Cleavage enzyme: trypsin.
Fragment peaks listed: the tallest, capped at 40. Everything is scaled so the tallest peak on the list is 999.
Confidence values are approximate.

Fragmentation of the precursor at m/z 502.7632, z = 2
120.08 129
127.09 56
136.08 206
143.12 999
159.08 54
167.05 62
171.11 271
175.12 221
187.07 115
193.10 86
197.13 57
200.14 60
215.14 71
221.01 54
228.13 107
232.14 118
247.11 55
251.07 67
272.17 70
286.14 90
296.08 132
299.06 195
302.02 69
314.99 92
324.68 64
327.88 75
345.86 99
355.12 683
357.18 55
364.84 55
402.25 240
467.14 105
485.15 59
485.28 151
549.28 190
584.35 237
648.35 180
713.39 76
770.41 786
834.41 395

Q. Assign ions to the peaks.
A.
- 175.12: y1 +R
- 232.14: y2 +G
- 402.25: y4 +GI
- 549.28: y5 +M(+15.99)
- 648.35: y6 +V
- 324.68: y6^2+
- 834.41: y8 +GE
- 171.11: b2 +AV
- 228.13: b3 +G
- 357.18: b4 +E
- 485.28: y5-CH4SO
- 584.35: y6-CH4SO
- 713.39: y7-CH4SO
- 770.41: y8-CH4SO
- 143.12: a2
- 200.14: a3
- 159.08: int. GE-CO
- 187.07: int. GE
- 247.11: int. VM(+15.99)
- 286.14: int. VGE

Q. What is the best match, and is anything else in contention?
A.
#1 AVGEVM(+15.99)GIGR: firm

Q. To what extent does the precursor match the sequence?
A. That is an error of -0.2 ppm, since the calculated m/z is 502.7633.

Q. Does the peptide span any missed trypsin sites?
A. None were missed.

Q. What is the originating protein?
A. Carbamoyl-phosphate synthase (Glutamine-hydrolyzing) (carB, A0A918PU67, Echinicola pacifica), residues 380 to 389 (not unique: other genes encoding it, 1).